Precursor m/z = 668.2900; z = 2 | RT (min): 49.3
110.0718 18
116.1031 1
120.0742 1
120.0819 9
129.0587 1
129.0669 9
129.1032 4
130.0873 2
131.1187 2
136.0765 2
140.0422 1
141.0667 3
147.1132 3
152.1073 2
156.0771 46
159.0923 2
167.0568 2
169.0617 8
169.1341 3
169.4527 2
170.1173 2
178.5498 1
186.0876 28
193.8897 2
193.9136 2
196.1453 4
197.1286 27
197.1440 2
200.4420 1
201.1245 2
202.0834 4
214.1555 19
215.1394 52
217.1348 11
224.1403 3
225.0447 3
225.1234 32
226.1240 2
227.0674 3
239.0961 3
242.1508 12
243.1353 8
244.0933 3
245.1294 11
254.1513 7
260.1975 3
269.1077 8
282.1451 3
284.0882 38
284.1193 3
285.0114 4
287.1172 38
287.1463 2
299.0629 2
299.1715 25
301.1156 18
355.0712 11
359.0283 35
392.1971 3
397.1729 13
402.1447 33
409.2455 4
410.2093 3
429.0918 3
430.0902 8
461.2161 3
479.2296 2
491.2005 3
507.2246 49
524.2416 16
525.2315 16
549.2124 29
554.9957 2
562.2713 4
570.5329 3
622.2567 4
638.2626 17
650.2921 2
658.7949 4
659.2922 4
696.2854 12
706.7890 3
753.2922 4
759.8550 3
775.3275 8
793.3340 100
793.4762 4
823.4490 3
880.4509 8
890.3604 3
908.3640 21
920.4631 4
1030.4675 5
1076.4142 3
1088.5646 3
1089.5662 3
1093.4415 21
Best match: QLGQDPFFDMH via the M+1 peak (fairly confident, 90%)
Theoretical neutral mass: 1333.5761 Da | Measured neutral mass: 1334.565 Da (M+1 peak)
Labelled peaks:
- 156.08: y1
- 287.12: y2
- 402.14: y3
- 549.21: y4
- 696.29: y5
- 793.33: y6
- 397.17: y6^2+
- 908.36: y7
- 1093.44: y9
- 242.15: b2
- 299.17: b3
- 269.11: y2-H2O
- 775.33: y6-H2O
- 1076.41: y9-NH3
- 224.14: b2-H2O
- 225.12: b2-NH3
- 282.15: b3-NH3
- 524.24: b5-H2O
- 525.23: b5-NH3
- 1030.47: b9-H2O
- 214.16: a2
- 658.79: precursor-H2O^2+
- 186.09: internal GQ
- 217.13: internal PF-CO
- 244.09: internal QD
- 245.13: internal PF
- 301.12: internal GQD
- 392.20: internal PFF
- 507.22: internal DPFF
- 638.26: internal PFFDM
- 110.07: Imm-H
- 120.08: Imm-F
- 226.12: b2-NH3 iso1
- 659.29: precursor-H2O^2+ iso1

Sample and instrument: This sample is of Homo sapiens origin. The technique used to fragment the peptides was HCD.